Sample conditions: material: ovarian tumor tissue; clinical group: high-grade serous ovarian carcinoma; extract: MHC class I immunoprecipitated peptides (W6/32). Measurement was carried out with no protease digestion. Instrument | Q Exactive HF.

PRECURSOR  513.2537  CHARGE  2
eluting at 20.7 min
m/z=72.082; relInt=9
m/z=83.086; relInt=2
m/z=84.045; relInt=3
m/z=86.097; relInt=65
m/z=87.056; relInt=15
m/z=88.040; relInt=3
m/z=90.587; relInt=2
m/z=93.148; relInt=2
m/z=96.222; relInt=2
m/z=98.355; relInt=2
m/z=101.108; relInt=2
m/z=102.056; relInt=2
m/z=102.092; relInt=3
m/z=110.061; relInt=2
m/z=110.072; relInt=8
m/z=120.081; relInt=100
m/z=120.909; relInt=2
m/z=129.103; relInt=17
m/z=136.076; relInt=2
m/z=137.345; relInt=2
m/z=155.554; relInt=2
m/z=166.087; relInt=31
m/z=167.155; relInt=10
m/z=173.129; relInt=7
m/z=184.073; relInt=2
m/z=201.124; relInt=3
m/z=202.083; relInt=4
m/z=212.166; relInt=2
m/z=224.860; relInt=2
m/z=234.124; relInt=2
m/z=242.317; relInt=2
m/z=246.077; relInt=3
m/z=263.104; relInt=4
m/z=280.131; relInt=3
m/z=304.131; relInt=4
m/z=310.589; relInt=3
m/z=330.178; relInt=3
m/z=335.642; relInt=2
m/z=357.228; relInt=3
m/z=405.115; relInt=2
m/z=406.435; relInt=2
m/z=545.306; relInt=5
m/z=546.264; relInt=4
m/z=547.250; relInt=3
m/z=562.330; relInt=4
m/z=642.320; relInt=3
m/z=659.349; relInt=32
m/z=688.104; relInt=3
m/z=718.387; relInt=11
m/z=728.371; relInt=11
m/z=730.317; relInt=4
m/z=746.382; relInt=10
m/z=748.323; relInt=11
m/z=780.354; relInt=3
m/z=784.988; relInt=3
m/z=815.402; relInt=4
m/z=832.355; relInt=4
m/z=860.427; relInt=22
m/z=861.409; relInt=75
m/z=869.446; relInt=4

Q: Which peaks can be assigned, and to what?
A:
y1+	166.087
y2+	280.131
b2+	201.124
b3+	357.228
b5+	545.306
b6+	659.349
b6++	330.178
b7+	746.382
b8+	860.427
y2-NH3+	263.104
b6-NH3+	642.320
b7-H2O+	728.371
a2+	173.129
a7+	718.387
internal NS-H2O	184.073
internal NS	202.083
imm L/I	86.097
imm N	87.056
imm F	120.081

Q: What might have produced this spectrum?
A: ISRSTNSNF
Confidence: very high

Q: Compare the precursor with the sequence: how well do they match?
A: The theoretical value, m/z 513.2542, yields a relative error of -0.9 ppm.